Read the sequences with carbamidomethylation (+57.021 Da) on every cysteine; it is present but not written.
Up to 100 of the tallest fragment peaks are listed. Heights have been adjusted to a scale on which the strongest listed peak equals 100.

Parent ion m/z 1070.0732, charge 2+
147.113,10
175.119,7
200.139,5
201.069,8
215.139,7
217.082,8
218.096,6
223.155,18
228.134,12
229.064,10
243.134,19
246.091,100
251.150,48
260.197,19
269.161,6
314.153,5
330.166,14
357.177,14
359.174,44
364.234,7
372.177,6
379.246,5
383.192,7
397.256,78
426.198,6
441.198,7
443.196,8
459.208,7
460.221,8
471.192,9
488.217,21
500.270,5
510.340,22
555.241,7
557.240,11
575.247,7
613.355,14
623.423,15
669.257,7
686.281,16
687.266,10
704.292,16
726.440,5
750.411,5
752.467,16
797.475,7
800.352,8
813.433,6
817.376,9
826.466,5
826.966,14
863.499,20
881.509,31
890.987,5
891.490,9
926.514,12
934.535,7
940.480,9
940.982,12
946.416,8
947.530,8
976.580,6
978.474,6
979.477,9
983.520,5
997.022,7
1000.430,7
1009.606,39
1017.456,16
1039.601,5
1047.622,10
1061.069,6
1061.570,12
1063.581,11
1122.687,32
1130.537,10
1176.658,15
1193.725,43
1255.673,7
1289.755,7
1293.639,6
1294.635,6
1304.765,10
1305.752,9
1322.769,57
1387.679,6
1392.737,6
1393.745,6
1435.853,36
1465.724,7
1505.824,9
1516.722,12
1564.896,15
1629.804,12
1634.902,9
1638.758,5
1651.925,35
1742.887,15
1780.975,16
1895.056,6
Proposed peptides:
1. MNLESEIEALKEELIHLK - 99%
Mass error: +1.2 ppm | Explained intensity: 80% | Bonds covered: 16 of 17 | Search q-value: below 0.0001 | Precursor neutral mass: 2138.132 Da | Residues the ladder does not order: M1-N2
Ion assignments:
- b2, 246.091
- y3, 397.256
- y11, 1322.769
- IH internal, 251.150
- b3, 359.174
- y10, 1193.725
- y8, 1009.606
- y12, 1435.853
- y14, 1651.925
- y9, 1122.687
- y7, 881.509
- y4, 510.340
- b4, 488.217
- y7-H2O, 863.499
- LE internal, 243.134
- y2, 260.197
- IH-CO internal, 223.155
- b9, 1017.456
- y15, 1780.975
- b6-H2O, 686.281
- y6, 752.467
- b6, 704.292
- y5, 623.423
- y13, 1564.896
- b15, 1742.887
- NLE internal, 357.177
- LES internal, 330.166
- b16++ isotope, 940.982
- b13, 1516.722
- b14, 1629.804
- NL internal, 228.134
- precursor-H2O++ isotope, 1061.570
- b5-H2O, 557.240
- b2-NH3, 229.064
- b6-NH3, 687.266
- y1, 147.113
- y11-H2O, 1304.765
- b10, 1130.537
- y15++ isotope, 891.490
- b4-NH3, 471.192
- b16++, 940.480
- y11-NH3, 1305.752
- y14-NH3, 1634.902
- b7, 817.376
- a4, 460.221
- b7-NH3, 800.352
- b8, 946.416
- ES internal, 217.082
- y16++, 947.530
- LESE internal, 459.208
- b9-NH3, 1000.430
- LIH internal, 364.234
- b17++, 997.022
- LE-CO internal, 215.139
- b5, 575.247
- b12, 1387.679
- precursor-H2O++, 1061.069
- a2, 218.096
- EIE internal, 372.177
- LKEE internal, 500.270
- y3-H2O, 379.246
- NL-CO internal, 200.139
- y14++, 826.466
- y15++, 890.987

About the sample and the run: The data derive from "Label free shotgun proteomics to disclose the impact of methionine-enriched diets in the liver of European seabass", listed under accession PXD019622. The sample comes from Dicentrarchus labrax. Conditions of this sample: material: liver; time: 85 days of feeding. The protease here was trypsin. Analysis was carried out on Q Exactive.